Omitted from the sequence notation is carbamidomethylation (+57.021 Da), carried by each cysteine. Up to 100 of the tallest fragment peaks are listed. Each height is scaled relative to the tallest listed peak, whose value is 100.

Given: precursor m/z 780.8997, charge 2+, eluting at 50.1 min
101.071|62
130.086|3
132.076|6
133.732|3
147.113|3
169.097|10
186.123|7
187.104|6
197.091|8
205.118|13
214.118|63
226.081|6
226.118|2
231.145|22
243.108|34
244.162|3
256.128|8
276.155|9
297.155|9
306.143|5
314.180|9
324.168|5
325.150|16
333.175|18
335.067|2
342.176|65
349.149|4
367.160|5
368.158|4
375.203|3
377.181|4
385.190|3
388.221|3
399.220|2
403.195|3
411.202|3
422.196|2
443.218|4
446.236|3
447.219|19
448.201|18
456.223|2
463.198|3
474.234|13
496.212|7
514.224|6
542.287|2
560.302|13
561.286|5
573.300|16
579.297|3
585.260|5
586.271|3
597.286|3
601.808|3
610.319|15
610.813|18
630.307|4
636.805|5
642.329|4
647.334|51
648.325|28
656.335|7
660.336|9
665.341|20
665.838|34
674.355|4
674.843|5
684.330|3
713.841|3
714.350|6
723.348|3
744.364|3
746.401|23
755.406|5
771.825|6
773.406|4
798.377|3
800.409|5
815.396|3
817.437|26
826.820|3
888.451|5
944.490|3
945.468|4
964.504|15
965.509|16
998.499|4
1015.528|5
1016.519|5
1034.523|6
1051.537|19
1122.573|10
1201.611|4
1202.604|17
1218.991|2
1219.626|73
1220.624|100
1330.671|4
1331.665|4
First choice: VNQPASFAVSLN[Deamidated]GAKG (strong, 90%)
Error: -6.1 ppm; Cleavages seen: 10 of 15; Protein: Filamin-A (FLNA, P21333); Observed mass: 1559.785 Da; Residues whose order the peaks leave open: V1-N2, N12-G16
Ions assigned: y5 (447.219), y6 (560.302), y7 (647.334), y8 (746.401), y9 (817.437), y10 (964.504), y11 (1051.537), y12 (1122.573), y13 (1219.626), y13 2+ (610.319), b2 (214.118), b3 (342.176), b7 (744.364), b8 (815.396), y2-NH3 (187.104), y7-NH3 (630.307), y9-NH3 (800.409), y13-H2O (1201.611), y13-NH3 (1202.604), y13-NH3 2+ (601.808), y14-H2O 2+ (665.341), y14-NH3 2+ (665.838), b2-NH3 (197.091), b3-H2O (324.168), b3-NH3 (325.150), b8-NH3 (798.377), a2 (186.123), a3 (314.180), internal PA (169.097), internal QP (226.118), internal NQ (243.108), internal PAS (256.128), internal QPA (297.155), internal ASF (306.143), internal ASFA (377.181), internal PASF (403.195), internal PASFA (474.234), internal PASFAV (573.300), imm. Q (101.071), y10 isotope (965.509), y13 isotope (1220.624)

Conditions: The origin of the sample is Homo sapiens. Fragmentation technique: HCD.